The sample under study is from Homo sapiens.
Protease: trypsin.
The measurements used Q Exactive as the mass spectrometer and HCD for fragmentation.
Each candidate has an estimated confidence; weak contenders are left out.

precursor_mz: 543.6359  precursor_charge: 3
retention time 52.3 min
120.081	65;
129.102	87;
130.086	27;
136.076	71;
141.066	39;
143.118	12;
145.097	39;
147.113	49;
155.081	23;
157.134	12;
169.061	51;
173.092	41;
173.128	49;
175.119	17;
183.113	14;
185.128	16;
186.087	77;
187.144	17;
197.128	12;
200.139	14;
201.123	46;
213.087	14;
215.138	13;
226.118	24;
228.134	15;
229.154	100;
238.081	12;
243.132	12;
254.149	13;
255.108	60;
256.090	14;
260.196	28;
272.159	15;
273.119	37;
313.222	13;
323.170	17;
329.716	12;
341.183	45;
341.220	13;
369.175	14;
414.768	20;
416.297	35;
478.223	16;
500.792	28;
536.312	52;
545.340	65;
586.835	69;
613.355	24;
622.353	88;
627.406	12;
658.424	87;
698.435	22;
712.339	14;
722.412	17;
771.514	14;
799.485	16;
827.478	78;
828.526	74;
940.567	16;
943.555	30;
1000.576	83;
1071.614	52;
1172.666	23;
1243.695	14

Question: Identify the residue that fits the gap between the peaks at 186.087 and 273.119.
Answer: The two peaks differ by 87.032; this matches serine (S), residue mass 87.032.

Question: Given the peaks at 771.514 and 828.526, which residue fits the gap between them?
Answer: The interval measures 57.012 and matches glycine (G), residue mass 57.021.

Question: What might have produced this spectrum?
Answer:
* ANSLATAGDGLIELRK (99%)

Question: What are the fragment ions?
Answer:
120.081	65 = ?;
129.102	87 = y1-H2O;
130.086	27 = y1-NH3;
136.076	71 = ?;
141.066	39 = ?;
143.118	12 = ?;
145.097	39 = int(AT-CO);
147.113	49 = y1;
155.081	23 = int(AT-H2O);
157.134	12 = int(LA-CO);
169.061	51 = b2-NH3;
173.092	41 = int(AT);
173.128	49 = int(SL-CO);
175.119	17 = ?;
183.113	14 = int(SL-H2O);
185.128	16 = int(LA);
186.087	77 = b2;
187.144	17 = ?;
197.128	12 = ?;
200.139	14 = y3-NH3(2+);
201.123	46 = int(SL);
213.087	14 = ?;
215.138	13 = int(IE-CO);
226.118	24 = ?;
228.134	15 = ?;
229.154	100 = ?;
238.081	12 = ?;
243.132	12 = int(IE);
254.149	13 = int(SLA-H2O);
255.108	60 = b3-H2O;
256.090	14 = b3-NH3;
260.196	28 = ?;
272.159	15 = int(SLA);
273.119	37 = b3;
313.222	13 = ?;
323.170	17 = ?;
329.716	12 = y5(2+);
341.183	45 = ?;
341.220	13 = ?;
369.175	14 = b4-NH3;
414.768	20 = y7(2+);
416.297	35 = y3;
478.223	16 = ?;
500.792	28 = y9(2+);
536.312	52 = y10(2+);
545.340	65 = y4;
586.835	69 = y11(2+);
613.355	24 = ?;
622.353	88 = y12(2+);
627.406	12 = ?;
658.424	87 = y5;
698.435	22 = ?;
712.339	14 = ?;
722.412	17 = y14(2+);
771.514	14 = y6;
799.485	16 = ?;
827.478	78 = ?;
828.526	74 = y7;
940.567	16 = ?;
943.555	30 = y8;
1000.576	83 = y9;
1071.614	52 = y10;
1172.666	23 = y11;
1243.695	14 = y12

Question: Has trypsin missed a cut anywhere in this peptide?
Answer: 1, on the C-terminal side of R15.

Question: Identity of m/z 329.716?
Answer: The peak at m/z 329.716 comes from y5(2+), that is, the last 5 residues (IELRK), charge 2+.